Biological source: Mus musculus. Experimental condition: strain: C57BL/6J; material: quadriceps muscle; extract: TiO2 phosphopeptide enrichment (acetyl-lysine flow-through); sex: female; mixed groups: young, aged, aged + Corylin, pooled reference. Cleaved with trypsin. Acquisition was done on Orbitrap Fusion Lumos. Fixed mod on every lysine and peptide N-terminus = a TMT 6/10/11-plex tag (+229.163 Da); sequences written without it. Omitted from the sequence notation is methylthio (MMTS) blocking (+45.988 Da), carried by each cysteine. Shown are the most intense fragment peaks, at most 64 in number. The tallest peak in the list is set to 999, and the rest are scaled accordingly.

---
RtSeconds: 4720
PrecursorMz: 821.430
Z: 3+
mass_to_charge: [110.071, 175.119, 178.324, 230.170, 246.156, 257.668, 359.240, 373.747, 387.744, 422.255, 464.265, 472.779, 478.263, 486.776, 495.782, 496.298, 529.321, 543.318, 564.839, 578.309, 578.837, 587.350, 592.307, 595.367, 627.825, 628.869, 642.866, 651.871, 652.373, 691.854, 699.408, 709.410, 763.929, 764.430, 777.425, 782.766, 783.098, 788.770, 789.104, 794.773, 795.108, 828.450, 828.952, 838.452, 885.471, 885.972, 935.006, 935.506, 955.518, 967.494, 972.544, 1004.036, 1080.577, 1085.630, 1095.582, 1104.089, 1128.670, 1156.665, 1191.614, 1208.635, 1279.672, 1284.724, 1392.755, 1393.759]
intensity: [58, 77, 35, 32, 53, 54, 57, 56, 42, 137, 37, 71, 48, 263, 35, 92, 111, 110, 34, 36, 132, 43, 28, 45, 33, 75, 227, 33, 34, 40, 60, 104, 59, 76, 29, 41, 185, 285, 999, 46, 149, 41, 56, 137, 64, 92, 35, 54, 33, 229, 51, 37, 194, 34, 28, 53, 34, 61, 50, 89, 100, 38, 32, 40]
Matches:
* QRFLS[Phospho]ELAQLEENVHLAR	0.98
Modified residues: phosphorylation on S5; Elemental formula: C102[13C]4H174N30[15N]O34P; Monoisotopic mass: 2461.2682 Da; Intensity explained: 61%; Bond coverage: 14 of 17; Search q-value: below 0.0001; Protein: Myomesin 2 (Myom2, Q14BI5); Taxon: Mus musculus
Assignments: p-98^3 = 788.770, b6-98^2 = 486.776, y8 = 967.494, b9-98^2 = 642.866, y9 = 1080.577, b5-98^2 = 422.255, y7 = 838.452, b8-98^2 = 578.837, b7-98^2 = 543.318, y6 = 709.410, y11 = 1279.672, b13-98^2 M+1 = 885.972, y4 = 496.298, y10 = 1208.635, y1 = 175.119, b11-98^2 M+1 = 764.430, b13-98^2 = 885.471, b8-98 = 1156.665, b10-98^2 = 699.408, b11-98^2 = 763.929, imm. H = 110.071, y3 = 359.240, b12-98^2 M+1 = 828.952, b14-98^2 M+1 = 935.506, b2^2 = 257.668, y2 = 246.156, b6-98 = 972.544, y10-17 = 1191.614, y5 = 595.367, b4^2 = 387.744, b12-98^2 = 828.450, b9^2 = 691.854, y12 M+1 = 1393.759, b9-98 = 1284.724, y17-98^2 = 1004.036, b14-98^2 = 935.006, b7-98 = 1085.630, b8^2 = 627.825, y12 = 1392.755, intact tag = 230.170, b7^2 = 592.307